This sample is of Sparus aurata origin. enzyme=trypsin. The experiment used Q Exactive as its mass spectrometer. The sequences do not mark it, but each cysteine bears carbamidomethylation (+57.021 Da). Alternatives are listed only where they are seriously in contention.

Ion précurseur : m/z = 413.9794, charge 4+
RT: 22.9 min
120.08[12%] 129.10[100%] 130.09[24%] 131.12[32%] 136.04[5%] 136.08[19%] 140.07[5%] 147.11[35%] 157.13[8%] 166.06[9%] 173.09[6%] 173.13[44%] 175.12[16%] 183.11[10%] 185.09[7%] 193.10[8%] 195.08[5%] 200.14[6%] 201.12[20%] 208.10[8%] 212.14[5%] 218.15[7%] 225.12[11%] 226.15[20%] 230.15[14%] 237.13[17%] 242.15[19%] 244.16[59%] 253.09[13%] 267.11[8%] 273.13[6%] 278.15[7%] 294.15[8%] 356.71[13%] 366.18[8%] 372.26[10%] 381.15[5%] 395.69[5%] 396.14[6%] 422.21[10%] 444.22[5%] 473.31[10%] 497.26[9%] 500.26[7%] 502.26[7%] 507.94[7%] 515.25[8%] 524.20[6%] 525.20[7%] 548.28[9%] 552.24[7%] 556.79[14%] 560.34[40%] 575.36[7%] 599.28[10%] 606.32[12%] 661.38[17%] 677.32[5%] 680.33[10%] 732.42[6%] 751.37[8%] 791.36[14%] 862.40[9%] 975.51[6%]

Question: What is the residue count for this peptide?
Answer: The peptide is 15 residues long.

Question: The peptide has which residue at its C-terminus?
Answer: Residue: lysine (K).

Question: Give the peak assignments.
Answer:
y1 +K 147.11
y2 +P 244.16
y3 +K 372.26
y4 +T 473.31
y5 +S 560.34
y6 +T 661.38
y7 +A 732.42
y9 +EN 975.51
y10^2 +H 556.79
y11^2 +V 606.32
b2 +LQ 242.15
y1-H2O 129.10
y1-NH3 130.09
y2-H2O 226.15
y10-NH3^2 548.28
b2-NH3 225.12
int. VHE 366.18
int. HEN 381.15

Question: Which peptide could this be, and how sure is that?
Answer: LQTVVHENATSTKPK (prob. 99%)

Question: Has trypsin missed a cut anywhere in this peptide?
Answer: Count: 0.